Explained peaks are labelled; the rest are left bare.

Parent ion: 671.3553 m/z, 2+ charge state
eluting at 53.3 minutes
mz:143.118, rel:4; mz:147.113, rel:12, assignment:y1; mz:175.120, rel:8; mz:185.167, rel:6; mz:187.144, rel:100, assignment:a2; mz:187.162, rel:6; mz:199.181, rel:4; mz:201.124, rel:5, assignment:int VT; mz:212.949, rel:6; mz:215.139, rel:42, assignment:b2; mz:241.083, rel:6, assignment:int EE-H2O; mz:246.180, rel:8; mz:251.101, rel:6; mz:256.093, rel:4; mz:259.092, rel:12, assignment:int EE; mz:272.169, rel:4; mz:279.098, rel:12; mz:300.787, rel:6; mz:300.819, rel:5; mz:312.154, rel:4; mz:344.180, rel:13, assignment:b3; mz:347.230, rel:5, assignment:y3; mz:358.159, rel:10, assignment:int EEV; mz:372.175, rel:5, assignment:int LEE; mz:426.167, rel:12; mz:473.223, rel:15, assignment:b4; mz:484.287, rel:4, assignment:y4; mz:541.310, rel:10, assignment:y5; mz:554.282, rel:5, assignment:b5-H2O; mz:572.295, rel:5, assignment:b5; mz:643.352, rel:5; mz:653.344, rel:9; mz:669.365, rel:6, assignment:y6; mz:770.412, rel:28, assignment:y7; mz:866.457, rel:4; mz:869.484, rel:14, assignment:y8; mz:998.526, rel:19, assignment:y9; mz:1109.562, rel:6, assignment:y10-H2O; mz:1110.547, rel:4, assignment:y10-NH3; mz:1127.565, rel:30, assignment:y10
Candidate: TLEEVTQGHSLK - very high, 99%
Formula: C57H96N16O21
Calculated monoisotopic mass: 1340.6936 Da
Mass error: +1.8 ppm
Explained intensity: 76%
Precursor neutral mass: 1340.696 Da

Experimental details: Sample organism: Rattus norvegicus. Sample conditions: strain: Sprague-Dawley; material: liver; treatment: none (standard diet alone); dose: 0 mg/kg body weight; medium: standard diet; time: 12 weeks. For digestion, trypsin was used. Run on Q Exactive, fragmented with HCD.